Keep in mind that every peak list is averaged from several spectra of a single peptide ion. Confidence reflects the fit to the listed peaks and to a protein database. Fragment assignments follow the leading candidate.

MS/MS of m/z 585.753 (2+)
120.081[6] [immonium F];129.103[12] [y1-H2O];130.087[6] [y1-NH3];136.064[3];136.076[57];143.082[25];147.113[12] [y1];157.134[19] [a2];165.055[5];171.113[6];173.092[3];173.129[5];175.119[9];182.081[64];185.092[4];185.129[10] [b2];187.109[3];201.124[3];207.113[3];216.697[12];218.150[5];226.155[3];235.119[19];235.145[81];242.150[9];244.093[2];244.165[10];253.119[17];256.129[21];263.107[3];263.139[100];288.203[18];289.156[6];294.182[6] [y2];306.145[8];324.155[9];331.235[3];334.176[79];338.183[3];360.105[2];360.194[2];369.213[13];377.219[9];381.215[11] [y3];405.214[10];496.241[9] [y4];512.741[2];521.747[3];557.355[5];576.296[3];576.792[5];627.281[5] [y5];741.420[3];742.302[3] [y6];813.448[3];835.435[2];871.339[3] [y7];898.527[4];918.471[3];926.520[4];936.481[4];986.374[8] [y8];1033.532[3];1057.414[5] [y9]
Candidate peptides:
1) LADEDMN[+0.9840]SFK (90%)
Explained intensity: 14%
Order taken from the database: none

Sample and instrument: The biological source of the sample is Escherichia coli. Precursors were fragmented using HCD.